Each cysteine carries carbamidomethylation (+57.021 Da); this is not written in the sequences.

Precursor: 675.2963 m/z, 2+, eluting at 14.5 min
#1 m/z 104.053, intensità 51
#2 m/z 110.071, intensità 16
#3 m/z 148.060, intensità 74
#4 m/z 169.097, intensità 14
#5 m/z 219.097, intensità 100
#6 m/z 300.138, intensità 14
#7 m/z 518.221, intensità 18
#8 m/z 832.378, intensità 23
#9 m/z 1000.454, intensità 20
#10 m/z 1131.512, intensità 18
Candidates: {"AGKTDETEPAMAE": "90%"}
Monoisotopic mass: 1348.5817 Da | Precursor mass error: -2.7 ppm | Cleavages seen: 4 of 12 | Measured neutral mass: 1348.578 Da | Order taken from the database: A1-E8, P9-A10
Ion assignments:
y1+	148.060
y2+	219.097
y5+	518.221
b8+	832.378
b10+	1000.454
b11+	1131.512
internal-PA	169.097
internal-PAM	300.138
imm M	104.053

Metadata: Sample origin: Caulobacter vibrioides. Sample details: strain: NA1000 derivative; material: cells; extract: anti-FLAG co-immunoprecipitation after formaldehyde crosslinking. Proteins were digested with trypsin. Fragment spectra were generated by HCD and measured on Q Exactive Plus.